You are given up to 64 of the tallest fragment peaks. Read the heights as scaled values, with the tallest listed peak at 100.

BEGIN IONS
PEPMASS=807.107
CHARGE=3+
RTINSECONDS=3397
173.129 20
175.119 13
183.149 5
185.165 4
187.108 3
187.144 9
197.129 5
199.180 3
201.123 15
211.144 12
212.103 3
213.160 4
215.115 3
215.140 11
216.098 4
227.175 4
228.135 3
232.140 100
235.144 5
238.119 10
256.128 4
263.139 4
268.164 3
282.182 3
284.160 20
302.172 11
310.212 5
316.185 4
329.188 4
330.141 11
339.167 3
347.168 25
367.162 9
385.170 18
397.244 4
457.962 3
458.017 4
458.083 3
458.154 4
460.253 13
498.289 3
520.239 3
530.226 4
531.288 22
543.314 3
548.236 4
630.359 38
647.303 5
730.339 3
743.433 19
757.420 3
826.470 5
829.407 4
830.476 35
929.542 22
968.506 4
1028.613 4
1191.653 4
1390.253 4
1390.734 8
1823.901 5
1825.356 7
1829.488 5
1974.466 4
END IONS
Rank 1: SITLTNLTPGTEYVVSIVALN[Deamidated]GR
Estimated confidence: very high, 99%
Close rivals: none close
Elemental formula: C107H179N27O36 | Bond coverage: 12 of 22 | Species: Homo sapiens | Observed mass: 2418.299 Da
Assignments: 175.119 y1 | 232.140 y2 | 347.168 y3 | 460.253 y4 | 531.288 y5 | 630.359 y6 | 830.476 y8 | 929.542 y9 | 1028.613 y10 | 201.123 b2 | 302.172 b3 | 743.433 b7 | 215.115 y2-NH3 | 330.141 y3-NH3 | 284.160 b3-H2O | 397.244 b4-H2O | 498.289 b5-H2O | 826.470 b8-H2O | 173.129 a2 | 185.165 int(IV-CO) | 187.108 int(VS) | 187.144 int(IT-CO) | 197.129 int(IT-H2O) | 213.160 int(IV) | 215.140 int(IT) | 216.098 int(TN) | 228.135 int(NL) | 235.144 int(YV-CO) | 238.119 int(TPG-H2O) | 256.128 int(TPG) | 263.139 int(YV) | 316.185 int(TLT) | 385.170 int(PGTE) | 548.236 int(PGTEY) | 647.303 int(PGTEYV)

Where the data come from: Origin (species): Homo sapiens. Fragmentation mode: HCD.